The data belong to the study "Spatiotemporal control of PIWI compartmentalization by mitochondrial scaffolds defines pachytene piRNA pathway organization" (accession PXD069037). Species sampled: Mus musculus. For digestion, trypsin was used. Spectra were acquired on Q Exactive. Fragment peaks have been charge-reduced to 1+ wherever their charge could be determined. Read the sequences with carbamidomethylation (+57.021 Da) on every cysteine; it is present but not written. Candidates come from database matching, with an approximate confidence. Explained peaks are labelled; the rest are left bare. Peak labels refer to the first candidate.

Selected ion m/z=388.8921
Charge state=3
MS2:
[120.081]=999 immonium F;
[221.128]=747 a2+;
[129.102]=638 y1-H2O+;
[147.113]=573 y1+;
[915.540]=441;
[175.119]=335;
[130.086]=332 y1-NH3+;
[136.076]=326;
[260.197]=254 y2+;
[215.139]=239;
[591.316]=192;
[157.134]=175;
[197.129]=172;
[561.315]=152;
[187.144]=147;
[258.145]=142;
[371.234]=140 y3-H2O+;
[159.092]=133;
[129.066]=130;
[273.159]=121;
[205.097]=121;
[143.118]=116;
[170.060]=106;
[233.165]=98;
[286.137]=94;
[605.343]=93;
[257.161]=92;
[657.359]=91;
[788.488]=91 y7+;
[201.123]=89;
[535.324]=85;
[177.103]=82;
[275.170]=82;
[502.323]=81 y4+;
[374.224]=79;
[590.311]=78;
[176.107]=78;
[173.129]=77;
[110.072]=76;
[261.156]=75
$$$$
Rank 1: TFGAGTKLELK 75%; else TFGAGTKLEIK 10%; else anything else 15%
The sequence fits with Ile and with Leu.